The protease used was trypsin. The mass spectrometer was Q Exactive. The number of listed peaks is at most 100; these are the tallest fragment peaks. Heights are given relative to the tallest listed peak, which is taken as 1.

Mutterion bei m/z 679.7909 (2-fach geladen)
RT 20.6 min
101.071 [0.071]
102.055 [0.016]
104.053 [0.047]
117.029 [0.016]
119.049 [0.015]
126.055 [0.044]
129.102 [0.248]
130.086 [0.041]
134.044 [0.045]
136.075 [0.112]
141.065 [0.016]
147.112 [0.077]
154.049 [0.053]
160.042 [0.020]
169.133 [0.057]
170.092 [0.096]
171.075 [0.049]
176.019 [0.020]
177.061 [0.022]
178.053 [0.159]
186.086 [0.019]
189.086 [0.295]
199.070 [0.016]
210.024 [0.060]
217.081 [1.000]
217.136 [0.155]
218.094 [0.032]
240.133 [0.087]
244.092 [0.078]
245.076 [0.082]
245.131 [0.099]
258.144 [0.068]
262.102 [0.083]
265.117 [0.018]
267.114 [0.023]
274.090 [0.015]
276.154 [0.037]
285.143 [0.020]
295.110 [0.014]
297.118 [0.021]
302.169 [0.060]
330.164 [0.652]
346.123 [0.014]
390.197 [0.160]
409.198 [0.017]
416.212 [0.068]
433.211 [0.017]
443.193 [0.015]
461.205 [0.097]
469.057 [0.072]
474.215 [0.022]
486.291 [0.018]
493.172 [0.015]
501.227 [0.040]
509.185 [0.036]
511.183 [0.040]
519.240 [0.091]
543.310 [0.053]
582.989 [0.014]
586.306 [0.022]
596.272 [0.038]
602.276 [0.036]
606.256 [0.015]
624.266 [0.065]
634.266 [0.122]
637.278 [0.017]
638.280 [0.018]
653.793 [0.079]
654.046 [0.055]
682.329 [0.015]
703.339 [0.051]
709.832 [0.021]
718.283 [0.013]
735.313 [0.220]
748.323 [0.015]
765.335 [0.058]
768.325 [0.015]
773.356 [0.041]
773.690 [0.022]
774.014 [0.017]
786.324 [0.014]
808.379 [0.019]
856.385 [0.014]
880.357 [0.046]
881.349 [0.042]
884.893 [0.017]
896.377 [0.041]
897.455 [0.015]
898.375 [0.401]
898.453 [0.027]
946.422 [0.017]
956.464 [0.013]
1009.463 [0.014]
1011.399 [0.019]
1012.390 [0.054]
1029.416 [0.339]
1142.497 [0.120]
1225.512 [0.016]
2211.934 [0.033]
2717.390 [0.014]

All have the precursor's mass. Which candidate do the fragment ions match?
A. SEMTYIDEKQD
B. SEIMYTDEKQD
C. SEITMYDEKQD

B, peptide SEIMYTDEKQD. Count the b and y ions that match: 7 for A, 13 for B and 9 for C.

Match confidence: 99%
Fragment ions: 101.071 (immonium Q); 102.055 (immonium E); 104.053 (immonium M); 134.044 (y1); 136.075 (immonium Y); 189.086 (a2); 199.070 (b2-H2O); 217.081 (b2); 217.136 (int(IM-CO)); 240.133 (int(EK-H2O)); 244.092 (y2-H2O); 245.076 (y2-NH3); 245.131 (int(IM)); 258.144 (int(EK)); 262.102 (y2); 265.117 (int(YT)); 267.114 (int(MY-CO)); 295.110 (int(MY)); 302.169 (a3); 330.164 (b3); 346.123 (int(TDE)); 390.197 (y3); 433.211 (a4); 443.193 (b4-H2O); 461.205 (b4); 474.215 (int(TDEK)); 501.227 (y4-H2O); 509.185 (int(YTDE)); 511.183 (int(MYTD)); 519.240 (y4); 596.272 (a5); 606.256 (b5-H2O); 624.266 (b5); 634.266 (y5); 718.283 (y6-NH3); 735.313 (y6); 880.357 (y7-H2O); 881.349 (y7-NH3); 898.375 (y7); 1011.399 (y8-H2O); 1012.390 (y8-NH3); 1029.416 (y8); 1142.497 (y9)